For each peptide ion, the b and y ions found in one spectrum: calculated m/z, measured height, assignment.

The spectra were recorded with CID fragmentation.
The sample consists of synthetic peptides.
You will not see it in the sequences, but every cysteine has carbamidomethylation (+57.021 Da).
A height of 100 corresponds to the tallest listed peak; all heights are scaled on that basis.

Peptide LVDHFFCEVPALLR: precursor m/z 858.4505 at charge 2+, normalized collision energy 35
1104.5870/100(y9) 569.3770/79(y5) 957.5186/62(y8) 1251.6554/59(y10) 1147.5240/56(b9) 694.8608/49(y11 2+)
752.3743/43(y12 2+) 612.3140/35(b5) 668.4454/25(y6) 797.4880/24(y7) 1048.4557/24(b8) 759.3824/23(b6)
919.4131/14(b7) 465.2456/11(b4) 801.9085/10(y13 2+) 714.8527/9(b12 2+) 1541.7821/8(b13) 401.2871/6(y3)
472.3242/6(y4) 771.3947/6(b13 2+) 552.7972/5(y9 2+) 1428.6980/5(b12) 288.2030/4(y2) 658.3106/4(b11 2+)
1244.5769/4(b10) 1315.6140/4(b11) 1388.7144/4(y11) 399.2476/3(y7 2+) 622.7921/3(b10 2+) 1503.7413/3(y12)
460.2102/2(b7 2+) 479.2629/2(y8 2+) 574.2657/2(b9 2+) 626.3314/2(y10 2+) 524.7315/1(b8 2+)

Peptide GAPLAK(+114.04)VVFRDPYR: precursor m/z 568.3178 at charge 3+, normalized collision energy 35
526.2878/100(y8 2+) 682.8753/4(y10 2+) 683.3855/4(b12 2+) 787.9437/4(y12 2+) 435.2350/3(y3) 550.2620/3(y4)
647.3568/3(y9 2+) 634.8591/2(b11 2+) 739.4174/2(y11 2+) 427.2194/1(y6 2+)

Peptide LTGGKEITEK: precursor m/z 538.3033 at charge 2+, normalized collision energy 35
481.7613/100(y9 2+) 619.3297/47(y5) 377.2031/45(y3) 431.2375/44(y8 2+) 490.2871/25(y4) 861.4677/24(y8)
276.1554/12(y2) 402.7267/6(y7 2+) 586.3195/5(b6) 962.5153/5(y9) 699.4036/3(b7) 800.4512/3(b8)
804.4462/3(y7) 929.4938/3(b9) 215.1390/2(b2) 374.2160/2(y6 2+) 400.7292/2(b8 2+) 457.2769/2(b5)
747.4247/2(y6) 329.1819/1(b4)

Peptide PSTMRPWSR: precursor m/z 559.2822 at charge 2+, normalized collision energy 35
545.2831/100(y4) 943.4454/29(b8) 573.2814/25(b5) 510.7558/21(y8 2+) 175.1190/17(y1) 467.2398/17(y7 2+)
472.2263/17(b8 2+) 416.7160/12(y6 2+) 417.1802/8(b4) 428.7104/8(b7 2+) 856.4134/8(b7) 185.0921/4(b2)
286.1397/4(b3) 351.1957/4(y5 2+)

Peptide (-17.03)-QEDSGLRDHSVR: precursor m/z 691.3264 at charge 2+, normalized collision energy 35
884.3745/100(b8) 513.7756/99(y9 2+) 498.2783/98(y4) 571.2891/10(y10 2+) 1207.5338/10(b11) 613.3052/8(y5)
554.7363/5(b10 2+) 769.4064/5(y6) 470.2596/3(y8 2+) 511.2203/3(b9 2+) 1021.4333/3(b9) 361.2194/2(y3)
500.1623/2(b5) 604.2706/2(b11 2+) 1108.4653/2(b10) 274.1874/1(y2) 441.7488/1(y7 2+)

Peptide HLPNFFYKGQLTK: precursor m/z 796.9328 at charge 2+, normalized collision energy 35
1342.7155/100(y11) 671.8613/53(y11 2+) 251.1503/24(b2) 728.4034/20(y12 2+) 673.3562/9(b11 2+) 756.3828/6(b6)
546.3246/5(y5) 674.4196/4(y6) 723.8801/4(b12 2+) 837.4828/4(y7) 919.4461/4(b7) 984.5513/4(y8)
1047.5410/4(b8) 609.3143/3(b5) 1345.7052/3(b11) 623.3350/2(y10 2+) 1131.6198/2(y9) 1232.6211/2(b10)
361.2445/1(y3) 1245.6626/1(y10)

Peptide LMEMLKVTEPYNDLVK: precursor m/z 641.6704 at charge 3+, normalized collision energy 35
839.9396/100(y14 2+) 848.4512/24(y7) 424.7292/23(y7 2+) 775.4183/15(y13 2+) 905.4599/9(y15 2+) 1075.5526/8(b9)
538.2800/7(b9 2+) 709.8981/7(y12 2+) 618.2990/6(b5) 245.1318/5(b2) 588.3351/4(y5) 653.3561/4(y11 2+)
374.1744/3(b3) 473.7586/3(b8 2+) 751.3985/3(y6) 845.4623/3(b7) 946.5100/3(b8) 474.2922/2(y4)
505.2149/2(b4) 539.7744/2(y9 2+) 589.3086/2(y10 2+) 746.3939/2(b6) 888.9492/2(b15 2+) 977.4938/2(y8)
423.2348/1(b7 2+) 489.2505/1(y8 2+) 782.8729/1(b13 2+) 839.4150/1(b14 2+)

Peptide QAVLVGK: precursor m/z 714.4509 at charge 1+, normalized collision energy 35
412.2554/100(b4) 511.3239/98(b5) 416.2867/59(y4) 568.3453/44(b6) 303.2027/42(y3) 299.1714/38(b3)
515.3552/35(y5) 586.3923/22(y6) 204.1343/7(y2)

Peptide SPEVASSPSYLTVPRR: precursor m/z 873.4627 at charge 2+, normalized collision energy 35
716.8990/100(y13 2+) 781.4203/62(y14 2+) 1571.8064/45(b15) 1088.6211/29(y9) 842.3890/27(b9) 741.4730/21(y6)
829.9467/21(y15 2+) 631.8462/16(y11 2+) 667.3647/16(y12 2+) 1333.7223/16(y12) 527.3412/15(y4) 484.2402/14(b5)
786.4069/14(b15 2+) 428.2728/12(y3) 413.2031/10(b4) 658.3043/10(b7) 1175.6531/10(y10) 314.1347/9(b3)
544.8142/9(y9 2+) 1219.5841/9(b12) 1262.6852/9(y11) 628.3889/8(y5) 1415.7053/7(b14) 904.5363/6(y7)
588.3302/5(y10 2+) 571.2722/4(b6) 755.3570/4(b8) 991.5684/3(y8) 1318.6525/3(b13) 1432.7906/3(y13)
496.2878/2(y8 2+) 1005.4524/2(b10) 1118.5364/2(b11) 331.2201/1(y2)

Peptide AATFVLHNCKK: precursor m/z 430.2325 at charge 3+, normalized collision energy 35
573.8080/100(y9 2+) 523.2842/13(y8 2+) 609.3266/8(y10 2+) 449.7500/7(y7 2+) 143.0815/5(b2) 370.7081/3(b7 2+)
244.1292/2(b3) 571.7924/2(b10 2+) 549.2814/1(y4)

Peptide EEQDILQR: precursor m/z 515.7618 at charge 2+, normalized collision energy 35
416.2616/100(y3) 303.1775/37(y2) 644.3726/18(y5) 387.1510/13(b3) 175.1190/11(y1) 529.3456/10(y4)
772.4312/8(y6) 615.2620/4(b5) 451.2405/3(y7 2+) 259.0925/2(b2) 728.3461/2(b6) 856.4047/1(b7)

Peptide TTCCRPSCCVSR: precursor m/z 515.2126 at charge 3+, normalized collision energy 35
671.2676/100(y10 2+) 591.2523/14(y9 2+) 592.2092/7(b9 2+) 721.7914/6(y11 2+) 203.1026/4(b2) 175.1190/2(y1)
433.1864/1(y7 2+) 865.3655/1(y7)